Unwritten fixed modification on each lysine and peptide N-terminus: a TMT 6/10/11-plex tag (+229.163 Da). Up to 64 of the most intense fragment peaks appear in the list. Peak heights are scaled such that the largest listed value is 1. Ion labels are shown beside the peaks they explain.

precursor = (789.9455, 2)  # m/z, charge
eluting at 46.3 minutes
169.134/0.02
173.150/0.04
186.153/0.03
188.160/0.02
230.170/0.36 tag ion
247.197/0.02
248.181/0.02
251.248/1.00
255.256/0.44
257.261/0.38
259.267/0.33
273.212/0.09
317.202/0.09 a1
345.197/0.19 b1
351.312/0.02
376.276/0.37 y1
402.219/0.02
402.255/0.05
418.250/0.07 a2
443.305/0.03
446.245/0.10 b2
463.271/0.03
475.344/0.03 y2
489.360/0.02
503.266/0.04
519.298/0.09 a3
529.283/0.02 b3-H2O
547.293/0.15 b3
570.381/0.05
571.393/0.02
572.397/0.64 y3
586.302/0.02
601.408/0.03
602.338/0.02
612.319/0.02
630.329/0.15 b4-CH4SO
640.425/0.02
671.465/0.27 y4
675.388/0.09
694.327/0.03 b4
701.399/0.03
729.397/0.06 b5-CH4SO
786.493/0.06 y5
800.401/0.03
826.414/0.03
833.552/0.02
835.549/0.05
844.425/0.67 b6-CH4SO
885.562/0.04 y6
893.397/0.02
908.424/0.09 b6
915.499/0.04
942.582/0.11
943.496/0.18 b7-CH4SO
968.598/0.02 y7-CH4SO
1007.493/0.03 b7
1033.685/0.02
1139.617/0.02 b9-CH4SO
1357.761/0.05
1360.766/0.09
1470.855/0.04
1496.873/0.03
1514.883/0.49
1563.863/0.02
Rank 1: DTTM[Oxidation]VDVPVK
Match probability: 99%
Alternatives: none
PTMs: oxidation on M4
Formula: C63[13C]8H121N13[15N]2O22S
Calculated mass: 1577.8740 Da
Precursor mass error: +1.5 ppm
Explained intensity: 49%
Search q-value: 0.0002
From protein: Water stress and hypersensitive response domain-containing protein (KIW84_045346, A0A9D5AWM0)
Observed mass: 1577.876 Da
Stretches of unproven order: none

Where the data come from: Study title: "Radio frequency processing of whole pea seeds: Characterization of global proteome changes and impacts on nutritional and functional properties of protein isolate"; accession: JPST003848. Organism: Lathyrus oleraceus subsp. oleraceus. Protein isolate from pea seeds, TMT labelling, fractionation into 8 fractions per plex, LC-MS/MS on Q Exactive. Sample conditions: material: seed protein isolate. The proteins had been digested by trypsin. Acquired on Q Exactive.